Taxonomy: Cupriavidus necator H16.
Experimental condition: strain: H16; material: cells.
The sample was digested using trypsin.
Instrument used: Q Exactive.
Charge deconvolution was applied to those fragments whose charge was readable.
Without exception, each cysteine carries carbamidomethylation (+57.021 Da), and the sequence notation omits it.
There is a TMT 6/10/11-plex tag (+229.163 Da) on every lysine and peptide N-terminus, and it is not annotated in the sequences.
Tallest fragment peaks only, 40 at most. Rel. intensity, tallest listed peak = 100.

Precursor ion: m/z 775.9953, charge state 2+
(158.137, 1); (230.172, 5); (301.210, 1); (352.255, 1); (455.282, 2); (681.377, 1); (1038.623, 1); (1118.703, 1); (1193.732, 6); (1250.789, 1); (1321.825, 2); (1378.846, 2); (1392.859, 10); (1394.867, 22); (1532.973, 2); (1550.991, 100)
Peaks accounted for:
ion	m/z
y4	681.377
y5	1038.623
y7	1250.789
b1	301.210
b6	1118.703
parent	1550.991
whole tag	230.172
Possible identities:
1) AVLKPEGK with a sodium ion in place of a proton (+21.982 Da); the site is not settled: 40%
2) none of these: 60%
Precursor neutral mass: 1549.976 Da